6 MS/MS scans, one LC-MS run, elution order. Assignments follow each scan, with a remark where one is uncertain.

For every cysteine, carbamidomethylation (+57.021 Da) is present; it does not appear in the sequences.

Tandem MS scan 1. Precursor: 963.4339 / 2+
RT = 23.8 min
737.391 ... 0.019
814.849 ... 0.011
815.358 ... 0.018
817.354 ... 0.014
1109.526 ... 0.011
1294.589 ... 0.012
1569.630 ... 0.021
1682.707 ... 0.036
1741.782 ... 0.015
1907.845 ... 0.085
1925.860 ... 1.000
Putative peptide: SPICSSNAEQDDHQLPK - 90%
Explained peaks:
737.391	y6
814.849	y14^2+
815.358	y14^2+ isotope
817.354	b8
1109.526	y9
1294.589	y11
1569.630	b14
1682.707	b15
1741.782	y15
1925.860	parent

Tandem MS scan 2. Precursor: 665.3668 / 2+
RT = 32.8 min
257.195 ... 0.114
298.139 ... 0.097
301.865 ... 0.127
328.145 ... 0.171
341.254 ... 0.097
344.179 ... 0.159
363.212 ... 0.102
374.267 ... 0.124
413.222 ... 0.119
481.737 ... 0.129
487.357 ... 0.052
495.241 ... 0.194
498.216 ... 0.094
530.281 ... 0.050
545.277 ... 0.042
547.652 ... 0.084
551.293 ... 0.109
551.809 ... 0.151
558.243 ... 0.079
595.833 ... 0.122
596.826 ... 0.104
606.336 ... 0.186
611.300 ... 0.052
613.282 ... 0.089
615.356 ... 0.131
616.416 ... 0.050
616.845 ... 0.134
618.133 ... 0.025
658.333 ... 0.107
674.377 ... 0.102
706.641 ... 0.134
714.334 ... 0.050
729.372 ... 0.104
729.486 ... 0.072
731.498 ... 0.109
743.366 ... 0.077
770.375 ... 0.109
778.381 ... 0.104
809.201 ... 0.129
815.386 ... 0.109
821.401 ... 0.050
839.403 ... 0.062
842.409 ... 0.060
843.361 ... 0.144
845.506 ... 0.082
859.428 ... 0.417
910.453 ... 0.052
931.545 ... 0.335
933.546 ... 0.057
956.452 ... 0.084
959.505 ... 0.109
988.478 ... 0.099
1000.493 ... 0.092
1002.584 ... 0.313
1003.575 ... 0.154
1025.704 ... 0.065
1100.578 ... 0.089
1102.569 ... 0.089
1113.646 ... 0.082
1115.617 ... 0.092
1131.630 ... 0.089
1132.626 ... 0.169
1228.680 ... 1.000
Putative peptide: TPEASDLELVKK - 99%
Explained peaks:
257.195	y2-H2O
298.139	PEA internal
328.145	b3
341.254	LVK internal
487.357	y4
606.336	y11-NH3^2+
613.282	PEASDL internal
714.334	b7
729.486	y6
843.361	b8
931.545	y8
956.452	b9
1002.584	y9
1131.630	y10
1228.680	y11

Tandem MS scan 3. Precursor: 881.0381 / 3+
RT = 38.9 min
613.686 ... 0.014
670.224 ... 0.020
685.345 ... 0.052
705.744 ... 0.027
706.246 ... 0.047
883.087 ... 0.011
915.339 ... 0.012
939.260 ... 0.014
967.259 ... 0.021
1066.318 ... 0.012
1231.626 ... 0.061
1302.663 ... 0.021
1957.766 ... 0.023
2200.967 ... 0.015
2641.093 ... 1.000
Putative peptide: CDLTGDCCEDLASALCTNHSTLK - 60%; else anything else - 40%
Explained peaks:
1231.626	y11
1302.663	y12
2641.093	parent

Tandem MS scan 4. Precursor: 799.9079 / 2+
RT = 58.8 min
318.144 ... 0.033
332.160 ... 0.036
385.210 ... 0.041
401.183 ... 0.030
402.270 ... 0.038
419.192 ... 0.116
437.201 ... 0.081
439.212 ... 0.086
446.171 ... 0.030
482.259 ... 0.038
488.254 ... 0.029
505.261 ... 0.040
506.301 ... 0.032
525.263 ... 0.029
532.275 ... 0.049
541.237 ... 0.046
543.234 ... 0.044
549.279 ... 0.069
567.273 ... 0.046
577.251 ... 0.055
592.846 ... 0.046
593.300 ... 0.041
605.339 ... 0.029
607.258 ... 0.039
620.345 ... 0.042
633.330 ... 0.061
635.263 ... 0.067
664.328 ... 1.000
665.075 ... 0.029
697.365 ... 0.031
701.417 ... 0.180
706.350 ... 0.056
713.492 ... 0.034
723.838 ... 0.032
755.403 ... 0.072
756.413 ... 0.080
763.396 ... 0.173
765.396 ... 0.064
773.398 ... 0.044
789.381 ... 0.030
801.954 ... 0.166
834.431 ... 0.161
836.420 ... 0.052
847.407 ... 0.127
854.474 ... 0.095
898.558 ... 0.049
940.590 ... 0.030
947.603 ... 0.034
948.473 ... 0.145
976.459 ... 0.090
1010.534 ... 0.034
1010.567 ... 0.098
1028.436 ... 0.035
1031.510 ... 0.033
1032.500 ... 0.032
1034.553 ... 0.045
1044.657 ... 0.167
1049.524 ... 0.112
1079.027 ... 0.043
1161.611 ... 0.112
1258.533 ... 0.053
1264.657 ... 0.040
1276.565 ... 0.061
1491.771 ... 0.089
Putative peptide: STFTLTNAVPQYEK - 99%
Explained peaks:
318.144	b3-H2O
419.192	b4-H2O
437.201	b4
439.212	y3
525.263	y9^2+
532.275	b5-H2O
567.273	y4
664.328	y5
763.396	y6
834.431	y7
836.420	b8
948.473	y8
1031.510	y9-H2O
1032.500	y9-NH3
1049.524	y9

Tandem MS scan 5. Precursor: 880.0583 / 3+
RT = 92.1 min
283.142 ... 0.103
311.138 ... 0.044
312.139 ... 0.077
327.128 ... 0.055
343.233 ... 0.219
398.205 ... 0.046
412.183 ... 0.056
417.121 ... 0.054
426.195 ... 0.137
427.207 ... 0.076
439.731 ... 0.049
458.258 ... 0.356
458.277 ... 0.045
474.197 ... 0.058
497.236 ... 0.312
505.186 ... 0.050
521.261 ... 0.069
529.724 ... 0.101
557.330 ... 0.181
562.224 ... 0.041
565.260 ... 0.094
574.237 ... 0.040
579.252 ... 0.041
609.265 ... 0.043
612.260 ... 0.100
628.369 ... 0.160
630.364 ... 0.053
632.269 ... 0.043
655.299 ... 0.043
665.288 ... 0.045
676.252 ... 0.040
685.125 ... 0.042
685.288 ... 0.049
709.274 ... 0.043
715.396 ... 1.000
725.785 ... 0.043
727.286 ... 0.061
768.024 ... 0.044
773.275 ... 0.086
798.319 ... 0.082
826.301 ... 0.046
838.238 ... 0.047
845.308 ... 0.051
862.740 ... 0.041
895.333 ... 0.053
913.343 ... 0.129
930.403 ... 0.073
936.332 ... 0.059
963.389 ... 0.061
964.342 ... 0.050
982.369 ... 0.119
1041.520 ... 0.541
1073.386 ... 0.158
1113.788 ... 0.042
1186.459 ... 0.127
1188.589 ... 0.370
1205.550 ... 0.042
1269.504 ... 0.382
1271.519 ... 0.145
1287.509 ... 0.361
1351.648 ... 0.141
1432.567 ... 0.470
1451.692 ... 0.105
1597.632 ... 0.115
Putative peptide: DGGPVADDADCITYFYYSAVDPVK - 99%
Explained peaks:
283.142	YF-CO internal
311.138	YF internal
327.128	b4
343.233	y3
412.183	TYF internal
417.121	DDAD internal
426.195	b5
439.731	y8^2+
458.258	y4
474.197	YFY internal
497.236	b6
521.261	y9^2+
557.330	y5
612.260	b7
628.369	y6
709.274	b8-H2O
715.396	y7
727.286	b8
798.319	b9
895.333	b10-H2O
913.343	b10
1041.520	y9
1073.386	b11
1186.459	b12
1188.589	y10
1269.504	b13-H2O
1287.509	b13
1351.648	y11
1432.567	b14-H2O
1597.632	b15

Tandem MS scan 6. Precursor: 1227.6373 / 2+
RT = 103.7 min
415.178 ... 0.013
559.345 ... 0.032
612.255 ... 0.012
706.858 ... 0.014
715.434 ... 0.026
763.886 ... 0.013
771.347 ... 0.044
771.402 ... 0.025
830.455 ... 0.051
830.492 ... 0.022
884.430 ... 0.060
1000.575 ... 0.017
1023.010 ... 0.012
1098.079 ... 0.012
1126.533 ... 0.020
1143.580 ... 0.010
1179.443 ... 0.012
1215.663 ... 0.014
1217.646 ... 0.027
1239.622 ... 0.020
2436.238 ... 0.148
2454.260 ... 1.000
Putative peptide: VAEDQDILNQISQAVDGVLDALK - 90%
Explained peaks:
415.178	b4
559.345	y5
715.434	y7
771.347	b7
830.455	y8
884.430	b8
1000.575	y10
1126.533	b10
1215.663	y12
1239.622	b11
2454.260	parent

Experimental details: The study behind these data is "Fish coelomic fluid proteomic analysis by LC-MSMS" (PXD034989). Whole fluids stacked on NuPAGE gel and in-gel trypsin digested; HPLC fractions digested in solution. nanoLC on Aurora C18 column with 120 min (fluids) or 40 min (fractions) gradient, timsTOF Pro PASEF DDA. Enzymatic digestion was performed using trypsin. Measured on timsTOF Pro.